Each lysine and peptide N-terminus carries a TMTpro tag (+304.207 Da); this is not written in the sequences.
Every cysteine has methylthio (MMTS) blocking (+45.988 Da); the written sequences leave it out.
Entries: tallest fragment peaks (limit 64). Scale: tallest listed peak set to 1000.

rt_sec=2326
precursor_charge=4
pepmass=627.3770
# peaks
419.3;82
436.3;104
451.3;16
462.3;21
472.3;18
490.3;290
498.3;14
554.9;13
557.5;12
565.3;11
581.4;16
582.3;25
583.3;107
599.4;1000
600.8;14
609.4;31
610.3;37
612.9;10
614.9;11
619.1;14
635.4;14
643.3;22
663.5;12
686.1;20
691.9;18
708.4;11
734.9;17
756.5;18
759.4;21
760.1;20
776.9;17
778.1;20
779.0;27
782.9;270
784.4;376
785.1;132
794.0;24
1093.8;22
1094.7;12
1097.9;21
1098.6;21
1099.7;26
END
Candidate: EKELEKEQEK 0.90
Calculated monoisotopic mass: 2505.4796 Da
Mass error: -0.3 ppm
Share of listed intensity explained: 5%
Backbone bonds with an ion: 2 of 9
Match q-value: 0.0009
Taxon: Homo sapiens
Neutral mass: 2505.479 Da
Interpreted peaks: {"y(4)++": 419.3, "b(5)-H2O++": 610.3, "b(8)+++": 643.3}

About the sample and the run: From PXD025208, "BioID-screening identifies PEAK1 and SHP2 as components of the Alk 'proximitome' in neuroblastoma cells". Sample origin: Homo sapiens. The protease here was trypsin. Instrument and fragmentation method: Orbitrap Fusion Lumos, CID. Fragment m/z values are accurate only to about 0.5.